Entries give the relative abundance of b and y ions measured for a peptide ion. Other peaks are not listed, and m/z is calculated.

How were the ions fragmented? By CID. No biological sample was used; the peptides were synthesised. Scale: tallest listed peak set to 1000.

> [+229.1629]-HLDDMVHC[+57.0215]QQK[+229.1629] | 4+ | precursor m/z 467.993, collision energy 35
184.118(60) b1 2+
240.660(80) b2 2+
298.174(1000) b3 2+
316.700(30) y3 2+
355.687(660) b4 2+
359.850(50) b7 3+
367.229(870) b1
376.276(590) y1
387.202(10) y7 3+
396.715(320) y4 2+
413.193(200) b8 3+
421.207(120) b5 2+
425.544(90) y8 3+
455.880(460) b9 3+
480.313(70) b2
498.566(110) b10 3+
501.581(180) y10 3+
504.334(430) y2
514.779(320) y6 2+
539.271(250) b7 2+
580.299(600) y7 2+
595.340(100) b3
619.286(130) b8 2+
632.393(160) y3
637.813(760) y8 2+
683.316(140) b9 2+
695.326(780) y9 2+
710.367(80) b4
747.345(10) b10 2+
751.868(40) y10 2+
792.424(90) y4
841.408(50) b5
929.482(20) y5
940.476(180) b6

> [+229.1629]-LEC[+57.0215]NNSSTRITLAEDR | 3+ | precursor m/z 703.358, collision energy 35
290.146(180) y2
343.254(50) b1
419.188(10) y3
472.297(70) b2
490.226(50) y4
537.799(20) y9 2+
581.315(20) y10 2+
603.310(50) y5
624.831(90) y11 2+
632.328(60) b3
646.317(200) b9 2+
738.874(10) y13 2+
746.370(40) b4
753.383(80) b11 2+
809.925(130) b12 2+
817.441(90) y7
818.889(110) y14 2+
845.443(230) b13 2+
860.413(50) b5
883.410(110) y15 2+
909.964(1000) b14 2+
947.445(40) b6
967.478(1000) b15 2+
1034.477(20) b7
1135.525(10) b8
1248.654(20) y11

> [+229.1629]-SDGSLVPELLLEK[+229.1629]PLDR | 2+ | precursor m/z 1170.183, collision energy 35
432.229(120) b2
489.251(50) b3
500.283(80) y4
576.283(140) b4
663.421(20) y9 2+
689.367(300) b5
727.943(20) y10 2+
776.469(60) y11 2+
788.435(430) b6
826.003(50) y12 2+
857.541(170) y5
882.545(10) y13 2+
885.488(160) b7
920.545(40) b13 2+
926.061(70) y14 2+
954.572(250) y15 2+
969.072(30) b14 2+
986.583(90) y6
1014.531(140) b8
1025.614(90) b15 2+
1083.127(310) b16 2+
1099.667(100) y7
1127.615(220) b9
1212.751(50) y8
1240.699(60) b10
1325.835(100) y9
1353.783(80) b11
1454.878(30) y10
1482.825(120) b12
1551.931(1000) y11
1650.999(120) y12
1764.083(40) y13
1840.083(100) b13
1851.115(20) y14
1908.137(180) y15
1937.136(20) b14